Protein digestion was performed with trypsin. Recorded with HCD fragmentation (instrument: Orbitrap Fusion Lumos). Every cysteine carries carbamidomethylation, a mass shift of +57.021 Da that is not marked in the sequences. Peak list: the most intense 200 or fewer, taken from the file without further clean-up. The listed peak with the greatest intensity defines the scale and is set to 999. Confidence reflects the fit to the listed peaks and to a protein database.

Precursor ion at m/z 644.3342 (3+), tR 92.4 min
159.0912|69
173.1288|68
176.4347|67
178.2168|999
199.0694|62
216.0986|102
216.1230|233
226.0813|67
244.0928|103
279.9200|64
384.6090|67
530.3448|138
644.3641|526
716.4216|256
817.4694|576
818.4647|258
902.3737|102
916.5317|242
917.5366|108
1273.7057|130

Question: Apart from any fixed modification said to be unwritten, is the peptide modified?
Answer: Yes, modified as follows: a diglycine remnant of ubiquitin on K14.

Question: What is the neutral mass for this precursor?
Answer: Using (m/z − 1.00728) × 3, the mass is 1929.981 Da.

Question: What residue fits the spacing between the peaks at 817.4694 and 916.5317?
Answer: Peak-to-peak difference 99.0623; matches valine (V), residue mass 99.0684.

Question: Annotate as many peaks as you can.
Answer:
530.3448,y3 +LK[+114.0429]R
716.4216,y4 +W
817.4694,y5 +T
916.5317,y6 +V
1273.7057,y9 +EDI
244.0928,b2 +NE
902.3737,b8
226.0813,b2-18
216.0986,a2
159.0912,imm. W
917.5366,y6 M+1

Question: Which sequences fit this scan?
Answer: NETVDVEDIVTWLK[+114.0429]R (almost certain)